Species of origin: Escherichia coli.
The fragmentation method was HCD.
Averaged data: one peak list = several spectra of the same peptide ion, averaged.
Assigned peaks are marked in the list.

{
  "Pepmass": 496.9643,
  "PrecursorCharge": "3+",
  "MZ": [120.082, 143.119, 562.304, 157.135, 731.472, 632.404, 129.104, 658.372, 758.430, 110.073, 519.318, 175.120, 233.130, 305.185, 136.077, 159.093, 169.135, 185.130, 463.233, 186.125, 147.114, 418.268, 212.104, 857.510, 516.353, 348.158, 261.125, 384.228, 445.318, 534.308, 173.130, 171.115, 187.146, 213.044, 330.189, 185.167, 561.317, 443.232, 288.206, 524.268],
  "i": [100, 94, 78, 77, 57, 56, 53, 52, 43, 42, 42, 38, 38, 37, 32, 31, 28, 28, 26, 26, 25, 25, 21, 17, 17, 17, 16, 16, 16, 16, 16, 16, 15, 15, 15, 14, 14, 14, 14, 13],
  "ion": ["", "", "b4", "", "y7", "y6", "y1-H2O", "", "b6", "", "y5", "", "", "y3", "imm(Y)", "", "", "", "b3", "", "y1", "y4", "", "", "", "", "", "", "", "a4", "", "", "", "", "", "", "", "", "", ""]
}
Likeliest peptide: KY(cam)NVPVVLTLGTK
Chance of being right: 99%
Chemical formula: C69H117N17O19 | Calculated mass: 1487.8712 Da | Protein: Guanosine-inosine kinase (gsk, P0AEW6) | Residues: 218-230 | Taxon: Escherichia coli | Residues the ladder does not order: K1-N3, P5-V6, G11-T12